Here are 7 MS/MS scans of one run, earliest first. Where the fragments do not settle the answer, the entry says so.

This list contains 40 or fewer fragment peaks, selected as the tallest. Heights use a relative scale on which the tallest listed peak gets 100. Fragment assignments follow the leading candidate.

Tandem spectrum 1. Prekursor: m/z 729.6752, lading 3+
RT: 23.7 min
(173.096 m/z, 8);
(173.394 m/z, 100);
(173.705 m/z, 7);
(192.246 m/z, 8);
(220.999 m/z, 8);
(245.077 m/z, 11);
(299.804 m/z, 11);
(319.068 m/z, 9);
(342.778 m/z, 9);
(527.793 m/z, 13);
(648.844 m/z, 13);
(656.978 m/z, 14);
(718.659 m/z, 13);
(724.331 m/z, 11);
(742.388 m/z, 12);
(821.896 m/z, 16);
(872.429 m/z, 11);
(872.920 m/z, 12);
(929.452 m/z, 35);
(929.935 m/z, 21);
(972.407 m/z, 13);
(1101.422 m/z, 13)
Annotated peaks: [(527.793, "y9++"), (648.844, "y11++"), (821.896, "y13++"), (872.429, "y14++"), (929.452, "y15++")]
Peptide candidates:
1) SNQNTC[+57.0215]WNQRPLVDQGNR (probable, 90%)
Precursor error: +0.1 ppm
Protein: DNA-directed RNA polymerase subunit beta (rpoB, A0A0D8FWV3)

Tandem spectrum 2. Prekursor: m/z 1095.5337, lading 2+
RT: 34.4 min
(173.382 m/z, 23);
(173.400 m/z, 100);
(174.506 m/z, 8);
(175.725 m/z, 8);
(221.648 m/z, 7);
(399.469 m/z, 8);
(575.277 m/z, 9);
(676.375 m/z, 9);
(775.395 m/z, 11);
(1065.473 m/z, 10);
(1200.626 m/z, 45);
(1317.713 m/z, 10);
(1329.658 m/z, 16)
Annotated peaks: [(575.277, "y5"), (775.395, "y7"), (1200.626, "y11"), (1329.658, "y12")]
Peptide candidates:
1) LIAEGM[+15.9949]TEEPNTLSLDIGDR (uncertain, 60%)

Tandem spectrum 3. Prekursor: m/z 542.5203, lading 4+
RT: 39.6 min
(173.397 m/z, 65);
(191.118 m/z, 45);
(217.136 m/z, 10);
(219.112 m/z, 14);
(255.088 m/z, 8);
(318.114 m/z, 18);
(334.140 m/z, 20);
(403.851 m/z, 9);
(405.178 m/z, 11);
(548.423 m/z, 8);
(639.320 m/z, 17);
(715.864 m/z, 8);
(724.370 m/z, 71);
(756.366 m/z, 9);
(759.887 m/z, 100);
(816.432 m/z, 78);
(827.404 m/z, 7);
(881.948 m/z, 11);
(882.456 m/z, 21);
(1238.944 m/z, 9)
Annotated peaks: [(756.366, "y6"), (827.404, "y7"), (639.320, "y11++"), (724.370, "y13++"), (759.887, "y14++"), (816.432, "y15++"), (881.948, "y16++"), (219.112, "b2"), (334.140, "b3"), (405.178, "b4"), (715.864, "y13-NH3++"), (191.118, "a2"), (318.114, "internal DAM"), (882.456, "y16++ isotope")]
Peptide candidates:
1) AFDAMLAGLAEHLAFHHGMK (probable, 90%)
Precursor error: +0.8 ppm
Protein: Uncharacterized protein (FEAC_07690, A0A0D8FVN7)

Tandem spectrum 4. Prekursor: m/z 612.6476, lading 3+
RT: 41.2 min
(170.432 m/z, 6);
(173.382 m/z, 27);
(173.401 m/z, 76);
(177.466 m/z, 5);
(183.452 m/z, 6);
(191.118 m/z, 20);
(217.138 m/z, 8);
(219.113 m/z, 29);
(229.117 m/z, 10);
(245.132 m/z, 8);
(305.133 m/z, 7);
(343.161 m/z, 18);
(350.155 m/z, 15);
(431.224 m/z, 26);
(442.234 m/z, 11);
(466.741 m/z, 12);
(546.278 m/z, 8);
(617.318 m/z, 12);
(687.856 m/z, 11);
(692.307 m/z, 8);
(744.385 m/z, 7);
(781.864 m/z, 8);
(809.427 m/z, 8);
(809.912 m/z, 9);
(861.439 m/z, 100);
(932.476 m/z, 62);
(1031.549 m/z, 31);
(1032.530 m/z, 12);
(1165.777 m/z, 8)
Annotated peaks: [(546.278, "y4"), (617.318, "y5"), (861.439, "y7"), (431.224, "y7++"), (932.476, "y8"), (466.741, "y8++"), (1031.549, "y9"), (809.427, "y14++"), (219.113, "b2"), (350.155, "b3"), (692.307, "b6"), (191.118, "a2"), (217.138, "internal MI-CO"), (229.117, "internal DL"), (245.132, "internal MI"), (343.161, "internal IND"), (442.234, "internal NDLV")]
Peptide candidates:
1) FAMINDLVAPFAAHYR (secure, 99%)
Precursor error: +1.1 ppm
Protein: 2-succinyl-6-hydroxy-2, 4-cyclohexadiene-1-carboxylate synthase (menH, A0A0D8FRC3)

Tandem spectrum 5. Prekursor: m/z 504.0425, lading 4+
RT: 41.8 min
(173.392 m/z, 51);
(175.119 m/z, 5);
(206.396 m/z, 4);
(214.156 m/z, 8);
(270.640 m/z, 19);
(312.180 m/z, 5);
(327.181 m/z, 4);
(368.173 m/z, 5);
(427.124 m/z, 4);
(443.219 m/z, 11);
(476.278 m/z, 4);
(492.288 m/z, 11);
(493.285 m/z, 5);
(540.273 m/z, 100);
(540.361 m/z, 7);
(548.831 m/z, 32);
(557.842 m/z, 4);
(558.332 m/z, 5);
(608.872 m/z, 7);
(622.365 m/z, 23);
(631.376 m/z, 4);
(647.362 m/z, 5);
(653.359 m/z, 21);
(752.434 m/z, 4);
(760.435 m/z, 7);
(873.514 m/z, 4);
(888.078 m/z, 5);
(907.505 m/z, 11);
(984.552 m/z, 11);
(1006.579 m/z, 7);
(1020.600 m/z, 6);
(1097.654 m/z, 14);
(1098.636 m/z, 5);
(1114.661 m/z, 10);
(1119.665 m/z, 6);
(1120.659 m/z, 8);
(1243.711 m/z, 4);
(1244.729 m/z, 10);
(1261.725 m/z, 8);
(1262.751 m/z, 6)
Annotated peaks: [(175.119, "y1"), (312.180, "y2"), (443.219, "y3"), (540.273, "y4"), (270.640, "y4++"), (653.359, "y5"), (327.181, "y5++"), (752.434, "y6"), (1114.661, "b10"), (557.842, "b10++"), (1261.725, "b11"), (631.376, "b11++"), (984.552, "b9-NH3"), (492.288, "b9-H2O++"), (1097.654, "b10-NH3"), (548.831, "b10-H2O++"), (1243.711, "b11-H2O"), (622.365, "b11-H2O++"), (214.156, "a2")]
Peptide candidates:
1) QLIAIHPDLLFVLPMHR (probable, 90%)
Precursor error: +0.8 ppm
Protein: UDP-N-acetylglucosamine 2-epimerase (non-hydrolyzing) (mnaA, A0A0D8FQX2)

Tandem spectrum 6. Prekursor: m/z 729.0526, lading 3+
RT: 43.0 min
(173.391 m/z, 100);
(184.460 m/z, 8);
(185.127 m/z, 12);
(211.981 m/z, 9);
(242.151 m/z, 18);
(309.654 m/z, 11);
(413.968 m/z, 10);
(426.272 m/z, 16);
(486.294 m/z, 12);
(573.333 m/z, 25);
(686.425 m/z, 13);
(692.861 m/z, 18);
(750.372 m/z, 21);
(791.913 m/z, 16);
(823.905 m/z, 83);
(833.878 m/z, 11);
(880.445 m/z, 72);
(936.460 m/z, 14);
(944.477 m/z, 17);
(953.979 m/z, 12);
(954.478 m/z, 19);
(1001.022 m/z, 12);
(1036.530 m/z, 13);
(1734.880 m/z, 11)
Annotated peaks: [(692.861, "y13++"), (750.372, "y14++"), (823.905, "y15++"), (880.445, "y16++"), (944.477, "y17++"), (1001.022, "y18++"), (1036.530, "y19++"), (185.127, "b2"), (426.272, "b4"), (686.425, "b6"), (242.151, "internal LQ")]
Peptide candidates:
1) LALQIFDALVSM[+15.9949]HGLNAEAR (probable, 90%)
Precursor error: -0.1 ppm
Protein: Guanosine-5'-triphosphate,3'-diphosphate pyrophosphatase (gppA, A0A0D8FYW8)

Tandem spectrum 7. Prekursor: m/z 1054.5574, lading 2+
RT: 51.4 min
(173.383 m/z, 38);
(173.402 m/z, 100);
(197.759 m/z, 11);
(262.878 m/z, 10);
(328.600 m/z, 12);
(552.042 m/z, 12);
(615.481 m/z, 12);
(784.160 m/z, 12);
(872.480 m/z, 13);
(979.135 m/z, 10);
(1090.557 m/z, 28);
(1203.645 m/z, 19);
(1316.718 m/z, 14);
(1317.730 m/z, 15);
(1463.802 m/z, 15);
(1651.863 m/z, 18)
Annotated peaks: [(872.480, "y8"), (1090.557, "y10"), (1203.645, "y11"), (1316.718, "y12"), (1463.802, "y13"), (1651.863, "y15"), (1317.730, "y12 isotope")]
Peptide candidates:
1) NTQISTFLLSMVALDAVER (probable, 90%)
Precursor error: +0.9 ppm
Protein: [acyl-carrier-protein] S-malonyltransferase (baeC, A0A0D8FSJ5)

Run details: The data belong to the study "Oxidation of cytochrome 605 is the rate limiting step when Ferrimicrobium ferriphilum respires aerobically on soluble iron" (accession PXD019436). Sample: Ferrimicrobium acidiphilum DSM 19497. The study asks which respiratory proteins let the acidophilic actinobacterium Ferrimicrobium acidiphilum oxidise extracellular ferrous iron, combining in situ absorbance kinetics on intact cells with genomic and proteomic analysis. For the proteome, a single cell pellet was digested and fractionated offline into 12 fractions, each analysed by LC-MS/MS. Experimental condition: run type: fraction series; strain: DSM 19497; material: cells; fraction: basic reverse phase fraction 07. Protease for the digest: trypsin. Spectra were acquired by HCD fragmentation; the instrument was Orbitrap Fusion.